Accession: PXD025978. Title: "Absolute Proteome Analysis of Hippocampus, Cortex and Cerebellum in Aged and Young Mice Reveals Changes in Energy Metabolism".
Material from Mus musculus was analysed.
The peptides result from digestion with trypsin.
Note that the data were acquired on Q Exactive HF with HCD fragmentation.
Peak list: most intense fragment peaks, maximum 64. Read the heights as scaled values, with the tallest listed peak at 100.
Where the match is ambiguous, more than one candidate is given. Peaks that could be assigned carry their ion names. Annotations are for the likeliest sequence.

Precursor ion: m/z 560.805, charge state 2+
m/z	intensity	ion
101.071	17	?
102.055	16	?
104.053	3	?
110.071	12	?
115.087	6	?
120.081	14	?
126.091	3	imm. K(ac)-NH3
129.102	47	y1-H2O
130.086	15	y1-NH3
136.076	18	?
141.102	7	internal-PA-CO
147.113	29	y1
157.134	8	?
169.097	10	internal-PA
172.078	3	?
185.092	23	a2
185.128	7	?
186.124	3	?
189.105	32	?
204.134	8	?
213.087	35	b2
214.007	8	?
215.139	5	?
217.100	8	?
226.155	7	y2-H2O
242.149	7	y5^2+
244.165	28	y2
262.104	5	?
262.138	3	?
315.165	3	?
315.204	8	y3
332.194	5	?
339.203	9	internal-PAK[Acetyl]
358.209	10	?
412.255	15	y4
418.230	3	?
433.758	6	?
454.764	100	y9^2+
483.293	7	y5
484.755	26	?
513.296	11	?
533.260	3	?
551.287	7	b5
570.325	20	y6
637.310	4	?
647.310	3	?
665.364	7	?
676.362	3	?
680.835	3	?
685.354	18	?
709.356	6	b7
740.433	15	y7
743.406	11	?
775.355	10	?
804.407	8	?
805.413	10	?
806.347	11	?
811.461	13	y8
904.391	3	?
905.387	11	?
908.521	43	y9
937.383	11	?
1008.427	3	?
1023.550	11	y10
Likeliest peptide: PDPAK[Acetyl]SAPAPK
P(correct): 0.99
Modifications: acetylation on K5 | Observed mass: 1119.595 Da | Residues the ladder does not order: none